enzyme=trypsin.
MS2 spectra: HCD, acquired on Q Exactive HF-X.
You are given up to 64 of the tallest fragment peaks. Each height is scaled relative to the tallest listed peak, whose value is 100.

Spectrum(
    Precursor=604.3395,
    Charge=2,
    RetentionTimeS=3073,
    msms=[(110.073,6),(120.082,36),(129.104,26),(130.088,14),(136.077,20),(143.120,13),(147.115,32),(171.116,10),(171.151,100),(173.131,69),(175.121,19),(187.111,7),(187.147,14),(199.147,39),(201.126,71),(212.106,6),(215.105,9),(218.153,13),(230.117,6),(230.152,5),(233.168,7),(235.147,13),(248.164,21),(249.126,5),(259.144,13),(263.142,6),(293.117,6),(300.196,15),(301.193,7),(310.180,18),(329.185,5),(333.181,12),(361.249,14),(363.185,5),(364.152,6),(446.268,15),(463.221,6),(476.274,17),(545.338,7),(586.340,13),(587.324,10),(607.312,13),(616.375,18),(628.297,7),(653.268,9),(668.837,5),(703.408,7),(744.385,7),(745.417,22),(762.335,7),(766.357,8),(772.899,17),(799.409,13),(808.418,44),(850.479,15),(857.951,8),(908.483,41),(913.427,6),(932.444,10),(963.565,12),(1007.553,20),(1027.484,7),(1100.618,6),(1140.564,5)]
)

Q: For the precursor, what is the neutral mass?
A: Neutral mass = 2 × (m/z − 1.00728) = 1206.664 Da.

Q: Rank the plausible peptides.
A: SLVYEAVLDAK
P(correct): 0.99

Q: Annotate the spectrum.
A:
- y1-H2O, 129.10
- y1-NH3, 130.09
- imm. Y, 136.08
- y1, 147.12
- a2, 173.13
- b2, 201.13
- y2, 218.15
- b3, 300.20
- y3, 333.18
- internal YEA, 364.15
- y4, 446.27
- internal VYEA, 463.22
- y5, 545.34
- y6, 616.38
- y7, 745.42
- y8, 908.48
- y9, 1007.55